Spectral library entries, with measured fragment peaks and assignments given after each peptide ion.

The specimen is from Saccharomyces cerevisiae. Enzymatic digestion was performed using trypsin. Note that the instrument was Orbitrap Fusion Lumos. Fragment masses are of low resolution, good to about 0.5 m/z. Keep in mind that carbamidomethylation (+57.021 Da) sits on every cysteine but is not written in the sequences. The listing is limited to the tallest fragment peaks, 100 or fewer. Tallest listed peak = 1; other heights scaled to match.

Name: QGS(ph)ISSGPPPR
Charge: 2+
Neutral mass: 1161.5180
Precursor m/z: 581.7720
#MZ	Height	label
129.09	0.182
130.08	0.118
155.04	0.189
159.08	0.093
167.99	0.127	b2-H2O
169.06	0.135	b2-NH3
175.14	0.146	y1
187.19	0.085
226.10	0.171
237.20	0.135
238.14	0.121
240.18	0.089
242.13	0.089
255.06	0.199	b3-H3PO4
262.10	0.124
270.04	0.091
272.05	0.161
304.39	0.097
320.92	0.087
322.12	0.159
323.19	1.000
324.18	0.160
336.02	0.124	b3-NH3
350.15	0.243
351.11	0.213
352.11	0.126
357.52	0.125
360.88	0.092
369.20	0.223	y3
370.40	0.125
382.30	0.089
392.27	0.115
410.20	0.088
420.13	0.110
422.88	0.154
425.98	0.101
437.21	0.118
438.20	0.268	a4
440.55	0.206
448.87	0.282
453.12	0.112
459.51	0.111
462.19	0.087
463.30	0.201
464.08	0.088
465.20	0.116
466.24	0.486	y4
467.23	0.174	y4 iso1
468.19	0.106
469.38	0.212
472.11	0.137
475.82	0.169
477.79	0.262
478.66	0.164
479.34	0.089
483.37	0.267
484.21	0.284
487.29	0.092
488.53	0.137
490.20	0.098
492.49	0.095
496.07	0.149
497.25	0.112
501.69	0.194
502.55	0.091
506.20	0.126
508.62	0.090
509.43	0.100
510.35	0.185
515.37	0.196
518.13	0.114
523.45	0.798	y5
524.20	0.487
525.13	0.127
532.70	0.306	p-H3PO4 2+
533.49	0.112
535.03	0.094
551.07	0.093
553.91	0.110
563.16	0.191
564.34	0.271
565.28	0.091
572.85	0.206	p-H2O 2+
574.24	0.086
578.89	0.116
592.21	0.129
609.30	0.104
610.32	0.626	y6
611.23	0.185	y6 iso1
646.99	0.170
660.00	0.145
661.35	0.136
679.31	0.155	y7-H2O or b7-H2O
680.22	0.123
697.34	0.967	y7
698.35	0.348	y7 iso1
810.47	0.187	y8
811.48	0.092	y8 iso1
879.45	0.153	y9-H3PO4
936.38	0.113	y10-H3PO4
ID confidence: confident, 99%

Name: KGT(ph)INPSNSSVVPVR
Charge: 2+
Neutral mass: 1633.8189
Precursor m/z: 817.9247
#MZ	Height	label
129.17	0.217
136.06	0.075
147.03	0.091
169.05	0.068	b2-NH3
175.13	0.189	y1
181.05	0.066
183.08	0.066
185.16	0.111
186.13	0.148	b2
197.24	0.096
204.06	0.094
223.05	0.068
227.08	0.073
251.22	0.107
257.08	0.071	y2-NH3
266.02	0.065
269.08	0.200	b3-H3PO4
271.04	0.131
284.88	0.086
296.08	0.075
299.15	0.088
311.12	0.075
337.38	0.066
340.10	0.069
354.19	0.257	y3-NH3
355.09	0.086	y3-NH3 iso1
356.01	0.067
357.05	0.080
371.32	0.314	y3
372.34	0.106
382.24	0.203	b4-H3PO4
407.39	0.117
414.67	0.071
442.91	0.070
448.12	0.067
470.33	0.180	y4
479.43	0.176
496.19	0.135
497.34	0.102
511.56	0.105
520.05	0.078
521.49	0.127	y10 2+
526.73	0.095
543.98	0.074
545.42	0.126
546.75	0.074
551.72	0.073
553.52	0.074
569.40	0.099	y5
579.54	0.069
582.41	0.067
586.48	0.083
589.39	0.081
593.34	0.073	b6-H3PO4
594.33	0.131	b5
597.17	0.075
617.66	0.066
623.27	0.074
626.25	0.083
628.22	0.097
634.21	0.078
637.43	0.071
642.38	0.074
644.30	0.083
645.21	0.086
651.36	0.076
654.26	0.120
656.30	0.106	y6
671.64	0.156
712.38	0.065
729.99	0.128
742.56	0.071
744.41	0.096
759.98	0.178
761.04	0.164
761.98	0.076
769.13	0.638	p-H3PO4 2+
769.92	0.074
777.61	0.089
778.30	0.156	b7
804.68	0.076
836.74	0.066
857.29	0.122
902.16	0.096
933.37	0.081
938.98	0.082
941.97	0.083
945.37	0.068
1023.50	0.068	y10-H2O
1041.58	1.000	y10
1042.40	0.436	y10 iso1
1067.62	0.101	b11-H3PO4
1139.61	0.088
1155.59	0.536	y11
1156.89	0.148
1166.57	0.072	b12-H3PO4
1268.79	0.212	y12
1351.86	0.124
1352.96	0.089
1408.87	0.069	y14-H3PO4
ID confidence: confident, 99%

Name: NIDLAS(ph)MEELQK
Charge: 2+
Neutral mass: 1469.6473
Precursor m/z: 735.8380
#MZ	Height	label
129.13	0.112	y1-H2O
130.07	0.087
141.09	0.055
147.14	0.117	y1
155.04	0.143
183.06	0.180
190.04	0.202
200.17	1.000	a2
201.11	0.211
211.18	0.070	b2-NH3
226.08	0.077
227.05	0.084
228.14	0.274	b2
229.14	0.096
239.11	0.048
240.12	0.076
241.06	0.044
244.15	0.046
257.07	0.124	y2-H2O
258.13	0.134	y2-NH3
260.09	0.061
275.12	0.156	y2
284.07	0.091
285.16	0.083
286.02	0.047
304.14	0.056
309.17	0.050
313.07	0.054
324.21	0.044
326.20	0.120	b3-NH3
327.02	0.076
343.18	0.361	b3
352.21	0.048
354.17	0.063
370.15	0.044
371.25	0.059	y3-NH3
372.22	0.230
373.20	0.180
374.14	0.053
387.55	0.046
388.30	0.146	y3
401.14	0.081
407.16	0.051
411.06	0.056
414.28	0.057
423.48	0.044
438.03	0.060
441.22	0.047
456.78	0.076
459.25	0.316	y8-H3PO4 2+
460.28	0.142
461.36	0.045
469.42	0.069
474.04	0.056
475.39	0.060
482.19	0.099
499.31	0.077
500.25	0.069
512.80	0.048
513.86	0.049
517.31	0.195	y4
530.17	0.084
538.54	0.079
546.10	0.045
547.28	0.058
548.52	0.061
571.18	0.050
572.36	0.060
573.53	0.075
617.19	0.059
636.78	0.053
643.27	0.097
646.28	0.107	y5
650.29	0.049
651.30	0.059
661.03	0.047
663.13	0.049
685.31	0.056
703.88	0.048
707.95	0.049
718.24	0.052
756.66	0.046
778.51	0.047
785.66	0.063
789.23	0.048
846.47	0.112	y7-H3PO4
871.20	0.073
872.31	0.045
874.28	0.062
897.54	0.091
898.44	0.089
899.39	0.069
917.42	0.297	y8-H3PO4
918.48	0.103	y8-H3PO4 iso1
1030.51	0.106	y9-H3PO4
1031.51	0.055	y9-H3PO4 iso1
1127.53	0.062
1136.08	0.063
1145.61	0.219	y10-H3PO4
1146.57	0.165	y10-H3PO4 iso1
ID confidence: confident, 99%